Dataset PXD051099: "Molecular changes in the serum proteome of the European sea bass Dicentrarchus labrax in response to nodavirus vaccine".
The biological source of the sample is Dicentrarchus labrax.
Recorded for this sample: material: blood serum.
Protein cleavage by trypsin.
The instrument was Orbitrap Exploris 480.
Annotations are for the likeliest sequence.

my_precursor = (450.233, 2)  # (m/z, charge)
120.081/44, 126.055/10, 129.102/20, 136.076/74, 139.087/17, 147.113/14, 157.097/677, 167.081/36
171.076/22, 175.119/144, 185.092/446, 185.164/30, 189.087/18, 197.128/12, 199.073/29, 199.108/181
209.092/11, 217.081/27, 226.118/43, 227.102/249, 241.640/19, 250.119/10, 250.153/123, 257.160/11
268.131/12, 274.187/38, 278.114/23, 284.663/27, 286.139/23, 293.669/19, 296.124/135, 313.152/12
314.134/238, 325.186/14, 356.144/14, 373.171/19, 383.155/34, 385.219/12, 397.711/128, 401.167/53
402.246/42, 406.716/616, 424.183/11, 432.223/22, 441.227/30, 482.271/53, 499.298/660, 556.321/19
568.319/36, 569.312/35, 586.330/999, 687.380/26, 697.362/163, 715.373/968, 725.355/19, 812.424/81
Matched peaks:
y1 +R	175.12
y2 +V	274.19
y3 +Q	402.25
y4 +P	499.30
y4++	250.15
y5 +S	586.33
y5++	293.67
y6 +E	715.37
y7 +P	812.42
y7++	406.72
b2 +SP	185.09
b3 +E	314.13
b4 +S	401.17
y2-NH3	257.16
y3-NH3	385.22
y4-NH3	482.27
y4-NH3++	241.64
y5-H2O	568.32
y5-H2O++	284.66
y6-H2O	697.36
y7-H2O++	397.71
b2-H2O	167.08
b3-H2O	296.12
b4-H2O	383.16
a2	157.10
a3	286.14
a4	373.17
precursor-H2O++	441.23
internal-ES-CO	189.09
internal-ES-H2O	199.07
internal-PE-CO	199.11
internal-PE-H2O	209.09
internal-ES	217.08
internal-PQ	226.12
internal-PE	227.10
internal-SPQ	313.15
internal-PQV	325.19
Putative peptide: SPESPQVR
Certainty: 99%
Calculated monoisotopic mass: 898.4508 Da
Intensity explained: 94%
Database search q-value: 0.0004
Organism: Dicentrarchus labrax
Residues the ladder does not order: none